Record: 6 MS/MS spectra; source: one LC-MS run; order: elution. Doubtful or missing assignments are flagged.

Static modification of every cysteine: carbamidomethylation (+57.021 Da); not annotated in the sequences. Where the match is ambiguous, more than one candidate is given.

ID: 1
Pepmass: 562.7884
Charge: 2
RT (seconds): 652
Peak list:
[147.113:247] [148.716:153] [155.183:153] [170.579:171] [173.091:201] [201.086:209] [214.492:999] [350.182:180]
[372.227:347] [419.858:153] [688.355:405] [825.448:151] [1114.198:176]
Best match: AEVHGTASPQK
Est. probability: 90%
Chemical formula: C47H77N15O17; Monoisotopic mass: 1123.5622 Da; Precursor mass error: +0.1 ppm; Bond coverage: 4 of 10; Precursor neutral mass: 1123.562 Da
Ions assigned:
- 147.113: y1
- 372.227: y3
- 688.355: y7
- 201.086: b2
- 173.091: a2

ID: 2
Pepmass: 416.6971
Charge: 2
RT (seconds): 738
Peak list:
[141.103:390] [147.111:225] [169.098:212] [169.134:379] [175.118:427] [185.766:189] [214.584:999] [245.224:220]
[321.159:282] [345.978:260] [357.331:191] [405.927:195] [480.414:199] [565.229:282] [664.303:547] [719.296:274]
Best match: APIDECK
Est. probability: 75%
Precursor neutral mass: 831.380 Da
Ions assigned:
- 147.111: y1
- 664.303: y5
- 169.098: b2
- 141.103: a2

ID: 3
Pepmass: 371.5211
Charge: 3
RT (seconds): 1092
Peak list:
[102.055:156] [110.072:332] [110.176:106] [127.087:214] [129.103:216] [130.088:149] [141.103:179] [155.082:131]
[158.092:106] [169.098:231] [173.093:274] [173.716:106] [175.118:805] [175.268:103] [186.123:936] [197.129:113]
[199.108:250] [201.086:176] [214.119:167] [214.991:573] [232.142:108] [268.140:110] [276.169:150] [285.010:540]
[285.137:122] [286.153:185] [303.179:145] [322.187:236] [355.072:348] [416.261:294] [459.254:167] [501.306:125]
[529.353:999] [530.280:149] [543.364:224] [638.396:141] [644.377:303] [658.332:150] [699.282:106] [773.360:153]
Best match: LPEDQAHFR
Est. probability: 99%
Chemical formula: C49H73N15O15; Monoisotopic mass: 1111.5411 Da; Precursor mass error: +0.4 ppm; Bond coverage: 6 of 8; Precursor neutral mass: 1111.541 Da
Ions assigned:
- 175.118: y1
- 322.187: y2
- 459.254: y3
- 530.280: y4
- 658.332: y5
- 773.360: y6
- 158.092: y1-NH3
- 102.055: imm(E)
- 110.072: imm(H)

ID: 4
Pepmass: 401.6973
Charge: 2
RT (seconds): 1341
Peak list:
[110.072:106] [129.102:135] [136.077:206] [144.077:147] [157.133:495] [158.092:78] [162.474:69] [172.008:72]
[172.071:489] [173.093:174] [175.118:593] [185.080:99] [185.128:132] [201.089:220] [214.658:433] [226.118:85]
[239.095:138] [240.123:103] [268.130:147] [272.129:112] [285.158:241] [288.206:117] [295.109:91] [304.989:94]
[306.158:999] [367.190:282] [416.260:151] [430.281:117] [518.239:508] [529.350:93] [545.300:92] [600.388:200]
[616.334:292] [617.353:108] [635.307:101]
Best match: NGIPDMR
Est. probability: 95%
Chemical formula: C32H55N11O11S; Monoisotopic mass: 801.3803 Da; Precursor mass error: -0.3 ppm; Bond coverage: 4 of 6; Precursor neutral mass: 801.380 Da
Ions assigned:
- 175.118: y1
- 306.158: y2
- 518.239: y4
- 172.071: b2
- 285.158: b3
- 158.092: y1-NH3
- 268.130: b3-NH3
- 144.077: a2

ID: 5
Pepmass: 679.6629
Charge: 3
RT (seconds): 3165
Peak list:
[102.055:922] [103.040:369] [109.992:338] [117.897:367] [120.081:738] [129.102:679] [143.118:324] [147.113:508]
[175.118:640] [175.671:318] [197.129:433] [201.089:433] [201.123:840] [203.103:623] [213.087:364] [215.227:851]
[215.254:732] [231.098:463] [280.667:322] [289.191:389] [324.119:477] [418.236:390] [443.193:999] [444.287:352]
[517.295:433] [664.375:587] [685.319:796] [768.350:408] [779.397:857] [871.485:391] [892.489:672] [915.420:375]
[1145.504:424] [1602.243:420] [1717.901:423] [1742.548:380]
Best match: RGNDLETETELDFVEAAK
Est. probability: 99%
Chemical formula: C86H137N23O34; Monoisotopic mass: 2035.9698 Da; Precursor mass error: -1.5 ppm; Bond coverage: 10 of 17; Precursor neutral mass: 2035.967 Da
Ions assigned:
- 147.113: y1
- 289.191: y3
- 418.236: y4
- 517.295: y5
- 664.375: y6
- 779.397: y7
- 892.489: y8
- 443.193: b4
- 685.319: b6
- 915.420: b8
- 1145.504: b10
- 129.102: y1-H2O
- 201.123: y2-NH3
- 768.350: b7-H2O
- 201.089: internal-EA
- 203.103: internal-ET-CO
- 213.087: internal-ET-H2O
- 231.098: internal-ET
- 102.055: imm(E)
- 120.081: imm(F)

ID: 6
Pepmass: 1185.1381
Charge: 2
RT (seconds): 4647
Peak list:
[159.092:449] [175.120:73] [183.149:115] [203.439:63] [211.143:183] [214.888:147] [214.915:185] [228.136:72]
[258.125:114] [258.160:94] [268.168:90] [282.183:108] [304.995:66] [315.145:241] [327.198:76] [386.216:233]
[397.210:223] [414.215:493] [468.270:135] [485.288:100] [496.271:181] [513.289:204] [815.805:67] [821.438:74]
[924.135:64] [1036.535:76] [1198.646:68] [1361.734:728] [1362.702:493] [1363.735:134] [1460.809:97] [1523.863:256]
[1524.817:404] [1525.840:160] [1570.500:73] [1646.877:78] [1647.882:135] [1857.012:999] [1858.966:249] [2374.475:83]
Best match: VGAWVPLGEVPEVWAAVTSVFR
Est. probability: 90%
Chemical formula: C113H169N27O29; Monoisotopic mass: 2368.2580 Da; Precursor mass error: +1.6 ppm; Bond coverage: 7 of 21; Precursor neutral mass: 2368.262 Da
Ions assigned:
- 175.120: y1
- 1361.734: y12
- 1460.809: y13
- 1646.877: y15
- 1857.012: y17
- 228.136: b3
- 414.215: b4
- 513.289: b5
- 485.288: a5
- 258.125: internal-AW
- 268.168: internal-PLG
- 397.210: internal-PLGE
- 159.092: imm(W)
- 1647.882: y15 isotope

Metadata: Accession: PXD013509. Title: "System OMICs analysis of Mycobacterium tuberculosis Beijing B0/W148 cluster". The sample is from Mycobacterium tuberculosis. Proteogenomic and multi-omics characterisation of Mycobacterium tuberculosis strain RUS_B0, a representative of the Beijing B0/W148 cluster, compared with reference strain H37Rv. Label-free proteomics of cultured cells was combined with genome and RNA-seq data to find expression differences, correct gene start sites and identify new genes; the H37Rv proteome came from a separate dataset. Proteins were cut into peptides with trypsin. Acquired on Q Exactive.